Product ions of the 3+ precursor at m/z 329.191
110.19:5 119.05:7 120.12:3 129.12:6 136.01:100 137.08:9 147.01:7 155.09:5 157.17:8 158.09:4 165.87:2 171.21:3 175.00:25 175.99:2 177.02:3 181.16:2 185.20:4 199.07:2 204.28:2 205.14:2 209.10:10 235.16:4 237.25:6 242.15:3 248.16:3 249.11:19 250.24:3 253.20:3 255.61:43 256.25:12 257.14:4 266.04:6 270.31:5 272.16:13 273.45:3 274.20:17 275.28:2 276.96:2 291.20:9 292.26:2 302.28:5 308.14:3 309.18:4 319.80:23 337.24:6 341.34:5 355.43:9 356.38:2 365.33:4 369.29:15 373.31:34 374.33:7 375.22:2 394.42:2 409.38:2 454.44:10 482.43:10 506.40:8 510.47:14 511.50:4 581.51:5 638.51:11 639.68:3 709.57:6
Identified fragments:
110.19: immonium H
136.01: immonium Y
175.00: y1
249.11: a2
255.61: y4²⁺
274.20: y2
291.20: y5²⁺
319.80: y6²⁺
355.43: y7²⁺
373.31: y3
374.33: y3 M+1
510.47: y4
511.50: y4 M+1
581.51: y5
638.51: y6
639.68: y6 M+1
709.57: y7
Sequences that fit: {"YLAGAHVVR": "99%"}
Modified residues: none
Theoretical neutral mass: 984.5505 Da
Share of listed intensity explained: 59%
Bonds covered: 7 of 8
Precursor neutral mass: 984.551 Da
Order taken from the database: Y1-L2

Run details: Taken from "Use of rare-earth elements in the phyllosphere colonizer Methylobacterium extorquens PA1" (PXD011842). Sample origin: Methylorubrum extorquens PA1. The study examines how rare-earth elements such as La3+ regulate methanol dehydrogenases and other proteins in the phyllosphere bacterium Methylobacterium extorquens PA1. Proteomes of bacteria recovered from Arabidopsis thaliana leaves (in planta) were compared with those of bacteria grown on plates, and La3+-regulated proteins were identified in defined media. Sample details: strain: PA1; material: bacterial cells. Proteins were proteolysed with trypsin. Fragmentation was carried out by HCD, with Orbitrap Fusion as the instrument. Fragment tolerance: 0.5 m/z.